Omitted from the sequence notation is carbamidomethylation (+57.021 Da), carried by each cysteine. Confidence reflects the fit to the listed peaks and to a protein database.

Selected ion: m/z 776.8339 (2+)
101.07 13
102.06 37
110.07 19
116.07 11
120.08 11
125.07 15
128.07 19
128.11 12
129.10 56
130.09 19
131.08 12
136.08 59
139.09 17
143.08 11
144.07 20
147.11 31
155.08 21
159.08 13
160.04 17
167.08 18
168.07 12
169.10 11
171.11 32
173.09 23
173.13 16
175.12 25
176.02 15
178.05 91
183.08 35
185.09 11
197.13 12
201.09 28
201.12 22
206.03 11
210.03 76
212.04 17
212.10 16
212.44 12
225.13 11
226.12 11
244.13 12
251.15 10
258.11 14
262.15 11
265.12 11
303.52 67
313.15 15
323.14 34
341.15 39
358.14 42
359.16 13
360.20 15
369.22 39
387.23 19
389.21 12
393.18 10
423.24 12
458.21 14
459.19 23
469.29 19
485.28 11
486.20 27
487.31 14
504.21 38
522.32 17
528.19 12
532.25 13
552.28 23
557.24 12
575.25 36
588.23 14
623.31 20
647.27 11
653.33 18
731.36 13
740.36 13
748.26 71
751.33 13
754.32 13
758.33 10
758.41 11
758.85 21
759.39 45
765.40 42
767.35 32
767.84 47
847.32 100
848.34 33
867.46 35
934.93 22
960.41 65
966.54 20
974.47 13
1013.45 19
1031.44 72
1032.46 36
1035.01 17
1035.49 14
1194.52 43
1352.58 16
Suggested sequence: EAGTYAIVCETHSD
Confidence: very strong
PTMs: only the fixed ones | Molecular formula: C64H97N17O26S | Error: +1.4 ppm | Explained intensity: 34% | Backbone bonds with an ion: 10 of 13 | Specificity: one end was not made by the enzyme
Identified fragments: 847.32 = y7 | 1031.44 = y9 | 748.26 = y6 | 960.41 = y8 | 136.08 = imm. Y | 1194.52 = y10 | 358.14 = y3 | 341.15 = b4-H2O | 504.21 = b5-H2O | 102.06 = a1 | 575.25 = b6-H2O | 183.08 = b2-H2O | 201.09 = b2 | 459.19 = y4 | 173.09 = a2 | 110.07 = imm. H | 1013.45 = y9-H2O | 1352.58 = y12 | 588.23 = y5 | 258.11 = b3 | 359.16 = b4 | 528.19 = internal CETH | 393.18 = internal AGTY

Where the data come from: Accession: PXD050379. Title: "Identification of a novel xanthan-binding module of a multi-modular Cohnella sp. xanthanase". Species: Cohnella sp. Culture supernatants in LDS buffer, short NuPAGE run, in-gel trypsin digestion; nanoLC C18 110 min gradient on Q Exactive HF-X, positive DDA HCD; MaxQuant LFQ. Experimental condition: strain: 56 VKM B-36720; genome: JAZDQE000000000; material: culture supernatant (secretome); extract: in-gel tryptic digest. Proteins were proteolysed with trypsin. For these spectra the fragmentation method was HCD.